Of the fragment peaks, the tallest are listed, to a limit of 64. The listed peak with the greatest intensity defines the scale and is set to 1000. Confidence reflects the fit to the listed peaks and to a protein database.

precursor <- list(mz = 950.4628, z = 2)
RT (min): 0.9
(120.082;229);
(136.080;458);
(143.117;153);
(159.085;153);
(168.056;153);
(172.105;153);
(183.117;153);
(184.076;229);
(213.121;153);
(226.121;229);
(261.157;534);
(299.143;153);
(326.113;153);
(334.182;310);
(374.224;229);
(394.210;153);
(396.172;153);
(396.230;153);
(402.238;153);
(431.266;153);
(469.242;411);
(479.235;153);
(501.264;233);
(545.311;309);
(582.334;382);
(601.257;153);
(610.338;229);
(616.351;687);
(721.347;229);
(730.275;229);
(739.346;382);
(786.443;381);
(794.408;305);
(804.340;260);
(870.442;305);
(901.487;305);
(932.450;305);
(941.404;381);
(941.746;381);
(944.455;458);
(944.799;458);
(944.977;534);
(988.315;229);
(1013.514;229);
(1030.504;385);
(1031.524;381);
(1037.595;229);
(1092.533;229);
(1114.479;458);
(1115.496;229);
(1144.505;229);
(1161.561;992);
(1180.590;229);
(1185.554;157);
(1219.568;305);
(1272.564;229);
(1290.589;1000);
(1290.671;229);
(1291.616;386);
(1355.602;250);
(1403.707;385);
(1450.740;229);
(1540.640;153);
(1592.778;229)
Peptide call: IGYYIEMEDAVANAVNK
ID confidence: 99%
Modified residues: none
Formula: C84H130N20O28S
Precursor error: +1.4 ppm
Bond coverage: 11 of 16
Peak assignments: 261.157 = y2, 431.266 = y4, 545.311 = y5, 616.351 = y6, 786.443 = y8, 901.487 = y9, 1030.504 = y10, 1161.561 = y11, 1290.589 = y12, 1403.707 = y13, 334.182 = b3, 610.338 = b5, 1114.479 = b9, 1355.602 = b12, 1013.514 = y10-NH3, 1272.564 = y12-H2O, 479.235 = b4-H2O, 721.347 = b6-H2O, 143.117 = a2, 582.334 = a5

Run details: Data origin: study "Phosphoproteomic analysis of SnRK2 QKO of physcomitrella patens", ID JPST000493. Sample conditions: organism: Physcomitrella patens. Proteolysis was carried out with trypsin. The instrument used was TripleTOF 5600.